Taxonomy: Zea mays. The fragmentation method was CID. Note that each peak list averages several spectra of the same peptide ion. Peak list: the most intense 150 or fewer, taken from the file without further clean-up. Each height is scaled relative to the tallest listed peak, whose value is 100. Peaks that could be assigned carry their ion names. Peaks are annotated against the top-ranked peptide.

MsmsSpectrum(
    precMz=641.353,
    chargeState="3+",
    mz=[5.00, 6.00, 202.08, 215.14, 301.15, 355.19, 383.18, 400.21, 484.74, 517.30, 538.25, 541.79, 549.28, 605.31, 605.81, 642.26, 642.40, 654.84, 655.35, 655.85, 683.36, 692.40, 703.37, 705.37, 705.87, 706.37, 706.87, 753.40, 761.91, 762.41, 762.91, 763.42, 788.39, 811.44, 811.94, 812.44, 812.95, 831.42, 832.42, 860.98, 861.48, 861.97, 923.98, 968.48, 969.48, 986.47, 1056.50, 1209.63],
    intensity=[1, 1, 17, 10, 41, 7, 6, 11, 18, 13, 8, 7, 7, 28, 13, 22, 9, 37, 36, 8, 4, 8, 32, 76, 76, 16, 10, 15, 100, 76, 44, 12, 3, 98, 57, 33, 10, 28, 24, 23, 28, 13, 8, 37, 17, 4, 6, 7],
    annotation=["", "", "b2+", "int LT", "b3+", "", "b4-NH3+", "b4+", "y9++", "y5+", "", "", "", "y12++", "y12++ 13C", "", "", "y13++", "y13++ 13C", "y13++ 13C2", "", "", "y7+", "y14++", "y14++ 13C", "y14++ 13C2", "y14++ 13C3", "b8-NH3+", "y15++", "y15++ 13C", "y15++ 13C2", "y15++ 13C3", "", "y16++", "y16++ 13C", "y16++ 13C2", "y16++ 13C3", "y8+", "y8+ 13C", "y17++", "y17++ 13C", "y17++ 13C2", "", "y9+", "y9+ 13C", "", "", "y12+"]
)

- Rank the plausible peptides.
  SNVVLTVGALHQADSAALR - 99%

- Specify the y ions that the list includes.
  y5, y7, y8, y9, y12, y13, y14, y15, y16 and y17.

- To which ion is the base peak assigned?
  mz=761.91; ion=y15++; description=the last 15 residues (LTVGALHQADSAALR), charge 2+

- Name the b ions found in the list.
  b2, b3 and b4.

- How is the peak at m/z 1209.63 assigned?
  The peak at m/z 1209.63 comes from y12+, that is, the last 12 residues (GALHQADSAALR), charge 1+.